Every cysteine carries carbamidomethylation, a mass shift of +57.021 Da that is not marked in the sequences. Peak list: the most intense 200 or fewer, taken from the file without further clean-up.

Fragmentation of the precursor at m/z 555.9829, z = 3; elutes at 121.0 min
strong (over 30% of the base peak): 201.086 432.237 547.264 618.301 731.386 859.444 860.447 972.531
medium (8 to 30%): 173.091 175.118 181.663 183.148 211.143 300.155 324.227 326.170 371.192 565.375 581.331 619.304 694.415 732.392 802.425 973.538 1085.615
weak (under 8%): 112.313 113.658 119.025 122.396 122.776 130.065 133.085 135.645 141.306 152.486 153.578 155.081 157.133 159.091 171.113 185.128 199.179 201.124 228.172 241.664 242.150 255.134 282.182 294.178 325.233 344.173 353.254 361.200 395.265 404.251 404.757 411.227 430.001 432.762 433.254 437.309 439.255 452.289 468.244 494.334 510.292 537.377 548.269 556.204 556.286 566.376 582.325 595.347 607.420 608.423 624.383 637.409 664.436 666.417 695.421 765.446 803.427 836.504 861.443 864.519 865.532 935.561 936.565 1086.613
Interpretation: AEVAPILLGAIADAWR, probability 99%
Modified residues: none
Formula: C77H124N20O21
Calculated mass: 1664.9250 Da
Explained intensity: 81%
Backbone bonds with an ion: 14 of 15
Source protein: 3'-phosphoadenosine 5'-phosphate phosphatase (cysQ, P9WKJ1)
Residues: 252-267
Protein's organism: Mycobacterium tuberculosis
Precursor neutral mass: 1664.927 Da
Peak identities: 157.133 = int AI-CO, 159.091 = imm W, 171.113 = int VA, 173.091 = a(2)+, 175.118 = y(1)+, 183.148 = int PI-CO, 185.128 = int AI, 201.086 = b(2)+, 211.143 = int PI, 242.150 = int LGA, 282.182 = int API, 300.155 = b(3)+, 324.227 = int PIL, 325.233 = int PIL M+1, 344.173 = y(2)-NH3+, 361.200 = y(2)+, 371.192 = b(4)+, 395.265 = int APIL, 432.237 = y(3)+, 468.244 = b(5)+, 494.334 = int PILLG, 547.264 = y(4)+, 548.269 = y(4)+ M+1, 565.375 = int PILLGA, 566.376 = int PILLGA M+1, 581.331 = b(6)+, 618.301 = y(5)+, 619.304 = y(5)+ M+1, 666.417 = a(7)+, 694.415 = b(7)+, 695.421 = b(7)+ M+1, 731.386 = y(6)+, 732.392 = y(6)+ M+1, 802.425 = y(7)+, 803.427 = y(7)+ M+1, 859.444 = y(8)+, 860.447 = y(8)+ M+1, 861.443 = y(8)+ M+2, 864.519 = b(9)+, 935.561 = b(10)+, 936.565 = b(10)+ M+1, 972.531 = y(9)+, 973.538 = y(9)+ M+1, 1085.615 = y(10)+, 1086.613 = y(10)+ M+1

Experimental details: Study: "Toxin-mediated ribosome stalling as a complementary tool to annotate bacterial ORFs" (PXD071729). Material from Mycobacterium tuberculosis H37Rv was analysed. The protease here was trypsin. Analysis was carried out on Orbitrap Eclipse.